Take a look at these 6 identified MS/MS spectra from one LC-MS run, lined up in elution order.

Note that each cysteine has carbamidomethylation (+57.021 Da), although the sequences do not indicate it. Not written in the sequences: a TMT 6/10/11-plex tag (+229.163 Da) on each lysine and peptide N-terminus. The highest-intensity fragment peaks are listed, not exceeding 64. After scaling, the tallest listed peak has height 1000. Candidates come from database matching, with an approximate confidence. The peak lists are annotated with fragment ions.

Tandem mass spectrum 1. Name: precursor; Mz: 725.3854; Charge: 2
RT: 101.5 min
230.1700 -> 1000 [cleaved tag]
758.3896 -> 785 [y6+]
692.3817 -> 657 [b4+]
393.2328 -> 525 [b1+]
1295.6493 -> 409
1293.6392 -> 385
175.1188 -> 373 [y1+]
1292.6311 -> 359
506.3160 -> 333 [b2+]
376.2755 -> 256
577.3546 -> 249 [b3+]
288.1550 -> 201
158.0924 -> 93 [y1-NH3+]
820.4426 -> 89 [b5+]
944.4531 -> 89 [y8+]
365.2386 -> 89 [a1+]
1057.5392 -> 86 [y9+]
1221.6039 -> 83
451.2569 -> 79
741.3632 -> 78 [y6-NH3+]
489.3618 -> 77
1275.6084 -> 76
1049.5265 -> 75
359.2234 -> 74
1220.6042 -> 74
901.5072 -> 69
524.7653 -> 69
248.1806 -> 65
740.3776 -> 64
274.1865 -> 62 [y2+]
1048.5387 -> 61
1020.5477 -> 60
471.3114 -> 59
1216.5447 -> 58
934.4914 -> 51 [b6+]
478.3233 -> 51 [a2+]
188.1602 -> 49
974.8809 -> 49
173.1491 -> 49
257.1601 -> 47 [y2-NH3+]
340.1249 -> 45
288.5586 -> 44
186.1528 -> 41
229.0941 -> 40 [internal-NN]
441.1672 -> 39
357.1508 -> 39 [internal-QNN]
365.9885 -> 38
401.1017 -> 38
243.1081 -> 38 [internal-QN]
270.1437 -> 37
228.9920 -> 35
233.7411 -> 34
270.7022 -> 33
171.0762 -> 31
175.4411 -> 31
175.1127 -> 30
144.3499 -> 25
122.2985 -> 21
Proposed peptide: YLADQNNQVR [near certain, 99%]
Residues the ladder does not order: N7-Q8

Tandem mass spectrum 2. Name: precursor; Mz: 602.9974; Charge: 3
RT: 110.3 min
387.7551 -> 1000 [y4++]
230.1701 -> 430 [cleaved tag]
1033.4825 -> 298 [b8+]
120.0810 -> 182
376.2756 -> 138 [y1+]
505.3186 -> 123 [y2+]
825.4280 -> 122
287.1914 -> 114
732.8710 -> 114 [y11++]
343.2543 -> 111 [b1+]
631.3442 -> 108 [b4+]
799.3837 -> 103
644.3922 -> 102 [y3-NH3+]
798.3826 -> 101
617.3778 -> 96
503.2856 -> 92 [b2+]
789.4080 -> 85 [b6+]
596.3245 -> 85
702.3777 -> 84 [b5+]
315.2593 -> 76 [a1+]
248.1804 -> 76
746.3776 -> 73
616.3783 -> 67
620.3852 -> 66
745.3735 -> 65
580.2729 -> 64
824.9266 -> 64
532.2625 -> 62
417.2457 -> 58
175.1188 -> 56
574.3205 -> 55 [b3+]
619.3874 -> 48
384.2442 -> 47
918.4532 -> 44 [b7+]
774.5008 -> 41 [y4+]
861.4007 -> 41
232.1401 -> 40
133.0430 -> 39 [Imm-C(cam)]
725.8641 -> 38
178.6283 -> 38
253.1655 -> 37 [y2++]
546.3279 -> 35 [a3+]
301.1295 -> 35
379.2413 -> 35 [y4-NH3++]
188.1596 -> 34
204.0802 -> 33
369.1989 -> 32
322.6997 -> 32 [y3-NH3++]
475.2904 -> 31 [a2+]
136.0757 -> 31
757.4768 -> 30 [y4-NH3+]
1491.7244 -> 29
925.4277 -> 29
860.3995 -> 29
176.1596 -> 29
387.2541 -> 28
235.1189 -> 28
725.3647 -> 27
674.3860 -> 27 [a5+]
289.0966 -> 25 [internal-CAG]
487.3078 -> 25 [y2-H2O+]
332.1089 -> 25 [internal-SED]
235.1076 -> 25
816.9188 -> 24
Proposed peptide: LCAGASEDIREK [near certain, 99%]
Residues the ladder does not order: I9-R10

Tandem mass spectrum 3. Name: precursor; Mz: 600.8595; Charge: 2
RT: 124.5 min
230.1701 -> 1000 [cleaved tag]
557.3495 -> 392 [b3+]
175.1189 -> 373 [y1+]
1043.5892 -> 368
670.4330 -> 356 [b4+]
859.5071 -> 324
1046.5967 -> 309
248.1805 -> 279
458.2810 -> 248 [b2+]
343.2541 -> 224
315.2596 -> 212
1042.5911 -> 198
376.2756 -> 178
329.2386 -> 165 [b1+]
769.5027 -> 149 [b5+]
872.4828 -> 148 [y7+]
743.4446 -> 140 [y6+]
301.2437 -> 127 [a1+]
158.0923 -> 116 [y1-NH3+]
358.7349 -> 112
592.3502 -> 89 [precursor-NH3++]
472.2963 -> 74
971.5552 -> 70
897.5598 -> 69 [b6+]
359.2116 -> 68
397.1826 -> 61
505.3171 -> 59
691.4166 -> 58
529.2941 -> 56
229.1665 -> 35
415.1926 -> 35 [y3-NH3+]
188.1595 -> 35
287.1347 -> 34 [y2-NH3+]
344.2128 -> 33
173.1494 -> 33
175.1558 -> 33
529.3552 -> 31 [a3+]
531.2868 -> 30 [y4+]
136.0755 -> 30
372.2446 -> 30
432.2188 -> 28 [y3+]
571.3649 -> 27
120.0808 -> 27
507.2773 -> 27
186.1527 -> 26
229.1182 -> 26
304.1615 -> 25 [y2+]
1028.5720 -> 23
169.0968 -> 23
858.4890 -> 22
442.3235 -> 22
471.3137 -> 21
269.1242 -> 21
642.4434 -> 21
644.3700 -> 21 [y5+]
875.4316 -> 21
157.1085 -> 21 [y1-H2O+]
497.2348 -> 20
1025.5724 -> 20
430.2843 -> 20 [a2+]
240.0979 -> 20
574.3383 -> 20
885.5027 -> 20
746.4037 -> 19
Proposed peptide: VEVIVQER [near certain, 99%]
Residues the ladder does not order: none

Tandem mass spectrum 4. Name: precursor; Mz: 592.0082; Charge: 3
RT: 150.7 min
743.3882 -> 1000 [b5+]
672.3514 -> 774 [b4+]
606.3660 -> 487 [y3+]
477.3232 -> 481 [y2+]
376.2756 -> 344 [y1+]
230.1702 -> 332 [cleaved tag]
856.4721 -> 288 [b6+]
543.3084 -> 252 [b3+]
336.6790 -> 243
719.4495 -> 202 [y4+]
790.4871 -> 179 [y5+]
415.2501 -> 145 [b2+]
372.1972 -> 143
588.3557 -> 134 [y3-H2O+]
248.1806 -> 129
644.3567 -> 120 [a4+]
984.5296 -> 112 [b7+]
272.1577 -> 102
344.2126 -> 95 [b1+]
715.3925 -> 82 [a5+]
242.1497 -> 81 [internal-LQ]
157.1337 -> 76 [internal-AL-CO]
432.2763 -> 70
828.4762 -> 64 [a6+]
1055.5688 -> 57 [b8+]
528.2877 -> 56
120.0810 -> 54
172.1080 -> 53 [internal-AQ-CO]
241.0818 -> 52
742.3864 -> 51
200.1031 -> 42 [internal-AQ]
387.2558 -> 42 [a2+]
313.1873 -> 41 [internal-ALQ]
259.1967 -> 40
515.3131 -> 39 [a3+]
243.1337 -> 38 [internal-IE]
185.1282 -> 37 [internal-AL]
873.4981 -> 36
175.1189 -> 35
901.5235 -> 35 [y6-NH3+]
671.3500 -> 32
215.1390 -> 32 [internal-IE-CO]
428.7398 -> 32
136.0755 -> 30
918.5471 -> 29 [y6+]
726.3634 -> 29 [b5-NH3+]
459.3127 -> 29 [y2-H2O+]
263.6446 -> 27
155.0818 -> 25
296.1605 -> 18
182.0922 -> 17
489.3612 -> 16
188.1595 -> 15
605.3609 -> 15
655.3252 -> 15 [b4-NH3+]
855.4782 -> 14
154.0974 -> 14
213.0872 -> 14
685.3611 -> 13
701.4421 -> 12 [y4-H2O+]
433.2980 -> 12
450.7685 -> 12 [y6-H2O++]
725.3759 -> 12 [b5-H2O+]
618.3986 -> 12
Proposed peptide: NAQEALQAIETK [near certain, 99%]
Residues the ladder does not order: none

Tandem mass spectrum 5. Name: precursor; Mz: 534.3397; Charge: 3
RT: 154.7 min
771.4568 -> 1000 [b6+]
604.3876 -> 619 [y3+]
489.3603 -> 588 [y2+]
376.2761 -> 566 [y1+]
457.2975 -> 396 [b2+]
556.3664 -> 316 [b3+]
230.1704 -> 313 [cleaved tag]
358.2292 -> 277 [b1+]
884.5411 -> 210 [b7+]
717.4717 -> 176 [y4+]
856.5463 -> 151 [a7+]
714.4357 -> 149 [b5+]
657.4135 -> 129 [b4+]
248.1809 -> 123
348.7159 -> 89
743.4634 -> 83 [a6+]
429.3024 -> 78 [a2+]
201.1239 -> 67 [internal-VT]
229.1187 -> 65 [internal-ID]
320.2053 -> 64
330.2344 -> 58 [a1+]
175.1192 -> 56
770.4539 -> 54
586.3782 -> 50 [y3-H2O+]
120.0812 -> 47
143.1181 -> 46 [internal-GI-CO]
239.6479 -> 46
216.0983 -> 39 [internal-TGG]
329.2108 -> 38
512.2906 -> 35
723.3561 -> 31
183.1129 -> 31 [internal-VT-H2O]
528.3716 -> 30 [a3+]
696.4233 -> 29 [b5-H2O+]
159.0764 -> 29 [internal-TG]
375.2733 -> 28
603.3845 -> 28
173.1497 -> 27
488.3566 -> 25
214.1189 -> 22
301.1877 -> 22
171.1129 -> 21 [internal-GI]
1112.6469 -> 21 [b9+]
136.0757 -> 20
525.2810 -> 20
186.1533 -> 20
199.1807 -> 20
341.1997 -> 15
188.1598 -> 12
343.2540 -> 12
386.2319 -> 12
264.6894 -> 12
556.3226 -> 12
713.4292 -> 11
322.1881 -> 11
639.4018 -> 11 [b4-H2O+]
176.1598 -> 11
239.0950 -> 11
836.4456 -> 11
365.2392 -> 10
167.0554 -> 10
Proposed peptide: QVVTGGIIDLK [near certain, 99%]
Residues the ladder does not order: none

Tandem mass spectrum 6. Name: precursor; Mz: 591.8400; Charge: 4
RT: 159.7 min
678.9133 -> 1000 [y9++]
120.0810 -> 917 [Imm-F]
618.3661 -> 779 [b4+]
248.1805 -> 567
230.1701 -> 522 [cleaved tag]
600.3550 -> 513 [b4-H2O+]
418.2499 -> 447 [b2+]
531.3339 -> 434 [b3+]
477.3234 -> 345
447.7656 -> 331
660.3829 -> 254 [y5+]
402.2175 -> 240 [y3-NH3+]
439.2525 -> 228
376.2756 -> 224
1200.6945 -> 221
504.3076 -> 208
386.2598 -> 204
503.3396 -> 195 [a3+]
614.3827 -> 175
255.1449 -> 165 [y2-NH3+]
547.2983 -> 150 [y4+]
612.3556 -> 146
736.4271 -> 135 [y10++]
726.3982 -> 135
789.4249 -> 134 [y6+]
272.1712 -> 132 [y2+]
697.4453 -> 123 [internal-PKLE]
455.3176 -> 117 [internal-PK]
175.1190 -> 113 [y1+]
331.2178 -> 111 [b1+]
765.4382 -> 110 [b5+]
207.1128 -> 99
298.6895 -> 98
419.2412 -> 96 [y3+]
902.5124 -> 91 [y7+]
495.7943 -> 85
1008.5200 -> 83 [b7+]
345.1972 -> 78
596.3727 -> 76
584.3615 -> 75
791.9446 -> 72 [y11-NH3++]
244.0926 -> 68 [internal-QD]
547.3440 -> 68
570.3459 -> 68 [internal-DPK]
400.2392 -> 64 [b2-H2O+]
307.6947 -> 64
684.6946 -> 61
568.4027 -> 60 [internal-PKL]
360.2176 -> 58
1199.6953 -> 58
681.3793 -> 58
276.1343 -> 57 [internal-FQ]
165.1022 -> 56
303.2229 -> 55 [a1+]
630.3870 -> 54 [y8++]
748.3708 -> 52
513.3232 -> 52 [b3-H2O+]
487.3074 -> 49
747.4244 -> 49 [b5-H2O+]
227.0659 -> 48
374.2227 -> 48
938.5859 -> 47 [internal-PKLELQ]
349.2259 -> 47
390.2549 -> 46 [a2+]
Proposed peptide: TSLSFQDPKLELQFPR [near certain, 99%]
Residues the ladder does not order: none

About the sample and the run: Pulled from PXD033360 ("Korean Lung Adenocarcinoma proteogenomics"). Sample origin: Homo sapiens. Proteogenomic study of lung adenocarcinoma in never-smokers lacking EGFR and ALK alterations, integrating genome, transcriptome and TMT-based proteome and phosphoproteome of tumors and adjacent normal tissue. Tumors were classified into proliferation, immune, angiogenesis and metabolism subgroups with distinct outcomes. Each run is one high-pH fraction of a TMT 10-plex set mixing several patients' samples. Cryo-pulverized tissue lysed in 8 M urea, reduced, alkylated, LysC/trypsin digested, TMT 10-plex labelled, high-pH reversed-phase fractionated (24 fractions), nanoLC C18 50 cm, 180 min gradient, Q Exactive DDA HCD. Conditions of this sample: material: lung tissue; clinical group: never-smoker lung adenocarcinoma without EGFR or ALK alteration; extract: tryptic peptides, high-pH reversed-phase fraction, global proteome; fraction: 12. Protease used: trypsin. Acquired on Q Exactive with HCD.